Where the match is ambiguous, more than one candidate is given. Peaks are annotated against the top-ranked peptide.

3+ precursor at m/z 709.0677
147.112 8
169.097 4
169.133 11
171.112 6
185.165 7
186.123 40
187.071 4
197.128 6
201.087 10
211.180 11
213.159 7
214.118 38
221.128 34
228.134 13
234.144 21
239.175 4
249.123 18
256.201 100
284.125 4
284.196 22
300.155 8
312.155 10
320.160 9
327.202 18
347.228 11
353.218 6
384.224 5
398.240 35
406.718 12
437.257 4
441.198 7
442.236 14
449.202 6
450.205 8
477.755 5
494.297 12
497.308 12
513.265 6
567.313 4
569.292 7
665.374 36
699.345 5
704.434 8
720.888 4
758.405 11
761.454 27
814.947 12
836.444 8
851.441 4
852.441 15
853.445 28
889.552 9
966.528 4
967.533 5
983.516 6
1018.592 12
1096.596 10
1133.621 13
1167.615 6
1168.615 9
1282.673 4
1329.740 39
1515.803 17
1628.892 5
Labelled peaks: 147.112 -> y1, 234.144 -> y2, 347.228 -> y3, 494.297 -> y4, 704.434 -> y6, 761.454 -> y7, 889.552 -> y8, 1018.592 -> y9, 1133.621 -> y10, 567.313 -> y10^2+, 1329.740 -> y12, 665.374 -> y12^2+, 1515.803 -> y14, 758.405 -> y14^2+, 1628.892 -> y15, 814.947 -> y15^2+, 171.112 -> b1, 284.196 -> b2, 398.240 -> b3, 497.308 -> b4, 720.888 -> y13-H2O^2+, 256.201 -> a2, 169.133 -> int PV-CO, 185.165 -> int VI-CO, 186.123 -> int KG, 187.071 -> int GE, 197.128 -> int PV, 213.159 -> int VI, 214.118 -> int NV, 228.134 -> int IN, 284.125 -> int GEP, 300.155 -> int IGE, 312.155 -> int PVD, 327.202 -> int INV, 384.224 -> int NVIG, 441.198 -> int EPVD, 569.292 -> int PVDEK
Assignment: (cam)-IINVIGEPVDEKGPIFLSK [0.85]; or anything else [0.15]
Mods: carbamidomethylation on the N-terminus | Monoisotopic mass: 2124.1831 Da | Mass error: -0.8 ppm | Bonds covered: 15 of 18 | Protein match: ATP synthase subunit beta (atpB, B7FS46) | Position in protein: 111-129 | Species: Phaeodactylum tricornutum | Residues whose order the peaks leave open: G6-E7, P8-V9, P14-I15

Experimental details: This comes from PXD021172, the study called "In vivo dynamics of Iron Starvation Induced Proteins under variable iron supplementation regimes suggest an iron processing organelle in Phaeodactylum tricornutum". The sample was prepared from Phaeodactylum tricornutum. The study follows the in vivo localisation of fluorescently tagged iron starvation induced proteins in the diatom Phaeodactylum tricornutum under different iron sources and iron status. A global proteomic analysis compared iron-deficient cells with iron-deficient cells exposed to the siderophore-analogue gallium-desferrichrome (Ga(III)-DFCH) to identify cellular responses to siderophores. Conditions of this sample: material: cells. Proteins were cut into peptides with trypsin. The data come from Q Exactive Plus.